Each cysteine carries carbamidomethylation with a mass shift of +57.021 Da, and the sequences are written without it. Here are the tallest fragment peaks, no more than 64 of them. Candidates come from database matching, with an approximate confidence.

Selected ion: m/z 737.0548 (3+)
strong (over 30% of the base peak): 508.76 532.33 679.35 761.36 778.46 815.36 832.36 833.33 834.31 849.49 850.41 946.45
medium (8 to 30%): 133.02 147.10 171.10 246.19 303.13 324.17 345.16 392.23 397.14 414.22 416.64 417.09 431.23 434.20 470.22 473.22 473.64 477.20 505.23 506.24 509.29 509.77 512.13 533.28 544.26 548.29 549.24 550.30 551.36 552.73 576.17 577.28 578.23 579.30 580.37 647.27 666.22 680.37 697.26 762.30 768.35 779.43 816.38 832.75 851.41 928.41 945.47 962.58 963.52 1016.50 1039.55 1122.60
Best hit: APFM(+15.99)IANALAACLAVFTQGVK
Estimated probability: 98%
Molecular formula: C100H161N25O27S2 | Protein: Cyanophycin synthetase (Tery_1965, Q113V7) | Protein's organism: Trichodesmium erythraeum | Neutral mass: 2208.143 Da | Order taken from the database: A1-A6
Peak labels: {"147.10": "y1", "246.19": "y2", "303.13": "y3", "414.22": "y4-NH3", "431.23": "y4", "508.76": "b10 2+", "532.33": "y5", "544.26": "b11 2+", "548.29": "a5", "647.27": "b6", "679.35": "y6", "680.37": "y6 iso1", "761.36": "b7", "762.30": "b7 iso1", "778.46": "y7", "779.43": "y7 iso1", "815.36": "b8-NH3", "816.38": "b8-NH3 iso1", "832.36": "b8", "849.49": "y8", "850.41": "y8 iso1", "928.41": "b9-NH3", "945.47": "b9", "962.58": "y9", "1016.50": "b10", "1122.60": "y10"}

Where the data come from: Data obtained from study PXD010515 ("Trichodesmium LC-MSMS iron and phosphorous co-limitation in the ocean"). The material is from Trichodesmium erythraeum IMS101. Experimental condition: strain: IMS101. Digest: trypsin. The instrument was Orbitrap Fusion. MS2 resolution: low (0.5 m/z tolerance).